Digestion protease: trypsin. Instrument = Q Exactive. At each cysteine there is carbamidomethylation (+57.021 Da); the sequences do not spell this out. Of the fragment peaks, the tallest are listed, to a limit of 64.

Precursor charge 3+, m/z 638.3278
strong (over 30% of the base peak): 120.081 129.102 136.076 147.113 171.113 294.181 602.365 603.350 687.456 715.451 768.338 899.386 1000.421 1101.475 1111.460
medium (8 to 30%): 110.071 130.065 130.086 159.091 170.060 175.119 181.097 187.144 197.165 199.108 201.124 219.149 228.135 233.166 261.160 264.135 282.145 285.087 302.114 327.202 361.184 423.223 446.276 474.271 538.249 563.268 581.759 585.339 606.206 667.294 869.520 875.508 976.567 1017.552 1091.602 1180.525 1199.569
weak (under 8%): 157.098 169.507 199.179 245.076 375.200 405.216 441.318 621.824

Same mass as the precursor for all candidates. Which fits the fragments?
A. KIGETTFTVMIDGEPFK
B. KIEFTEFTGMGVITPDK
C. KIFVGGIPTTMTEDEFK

C.

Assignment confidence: 99%
Fragment assignments:
120.081  imm F
129.102  y1-18
130.086  y1-17
147.113  y1
157.098  VG internal
171.113  GI internal
181.097  PT-18 internal
199.108  PT internal
228.135  GGI internal
233.166  IF-28 internal
245.076  ED internal
261.160  IF internal
294.181  y2
327.202  VGGI internal
361.184  FVGG internal
405.216  y3-18
423.223  y3
538.249  y4
585.339  b6-17
602.365  b6
667.294  y5
687.456  a7
715.451  b7
768.338  y6
899.386  y7
1000.421  y8
1101.475  y9
1180.525  y10-18